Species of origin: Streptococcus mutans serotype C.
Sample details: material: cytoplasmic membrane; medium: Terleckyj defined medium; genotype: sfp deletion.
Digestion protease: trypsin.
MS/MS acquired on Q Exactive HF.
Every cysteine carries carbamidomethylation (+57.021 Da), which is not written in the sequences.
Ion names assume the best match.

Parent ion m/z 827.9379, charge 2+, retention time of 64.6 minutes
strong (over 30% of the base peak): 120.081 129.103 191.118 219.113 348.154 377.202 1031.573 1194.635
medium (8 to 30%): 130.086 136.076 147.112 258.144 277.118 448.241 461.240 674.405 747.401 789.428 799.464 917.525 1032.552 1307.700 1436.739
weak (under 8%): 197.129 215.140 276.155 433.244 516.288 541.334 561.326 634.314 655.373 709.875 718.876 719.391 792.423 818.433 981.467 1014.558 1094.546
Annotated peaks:
  120.081 Imm-F
  129.103 y1-H2O
  130.086 y1-NH3
  136.076 Imm-Y
  147.112 y1
  191.118 a2
  219.113 b2
  258.144 y2-H2O
  276.155 y2
  277.118 FE internal
  348.154 b3
  377.202 y3
  433.244 a4
  448.241 y4
  461.240 b4
  516.288 y9^2+
  561.326 y5
  674.405 y6
  709.875 y12-H2O^2+
  718.876 y12^2+
  789.428 y7
  792.423 y13^2+
  917.525 y8
  981.467 b8
  1014.558 y9-NH3
  1031.573 y9
  1094.546 b9
  1194.635 y10
  1307.700 y11
  1436.739 y12
Leading candidate: AFEIYNKDLLATEK (near certain, 99%)
Mods: none | Formula: C76H119N17O24 | Calculated mass: 1653.8614 Da | Matched intensity: 90% | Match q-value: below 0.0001 | Observed mass: 1653.861 Da